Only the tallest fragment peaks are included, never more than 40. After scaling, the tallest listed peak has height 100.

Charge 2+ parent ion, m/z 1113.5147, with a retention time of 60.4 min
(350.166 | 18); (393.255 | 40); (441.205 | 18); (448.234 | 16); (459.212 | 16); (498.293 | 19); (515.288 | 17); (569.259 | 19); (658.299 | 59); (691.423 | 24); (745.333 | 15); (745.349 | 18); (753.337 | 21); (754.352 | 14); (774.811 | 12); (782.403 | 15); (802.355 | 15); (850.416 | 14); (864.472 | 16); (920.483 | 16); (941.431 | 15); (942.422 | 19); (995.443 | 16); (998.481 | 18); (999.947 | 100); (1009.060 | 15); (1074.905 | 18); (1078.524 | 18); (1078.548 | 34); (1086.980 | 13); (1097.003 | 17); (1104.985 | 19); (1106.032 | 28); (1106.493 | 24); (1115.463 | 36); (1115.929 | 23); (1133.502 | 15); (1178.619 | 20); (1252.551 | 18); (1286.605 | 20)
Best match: NLPIENTTDC(+71.04)LSTM(+15.99)ASVC(+71.04)R, probability 0.85
Formula: C89H152N26O34S3
Precursor error: +1.0 ppm
Share of listed intensity explained: 21%
Bond coverage: 5 of 18
From protein: CYFIP-related Rac1 interactor B (CYRIB, Q9NUQ9)
Organism: Homo sapiens
Observed mass: 2225.015 Da
Order not fixed by the main ion series: N1-L2, P3-T7, T8-D9, C10-T13, M14-S16, V17-R19
Peak labels: 448.234 [y3], 753.337 [y6], 999.947 [y17++], 782.403 [b7], 998.481 [b9], 942.422 [y16-H2O++]

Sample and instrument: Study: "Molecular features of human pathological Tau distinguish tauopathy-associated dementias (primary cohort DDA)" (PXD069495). Organism(s): Homo sapiens. The sample: material: cerebral cortex; clinical group: chronic traumatic encephalopathy; extract: sarkosyl-insoluble fraction. Digestion protease: trypsin. Data acquired on timsTOF Pro.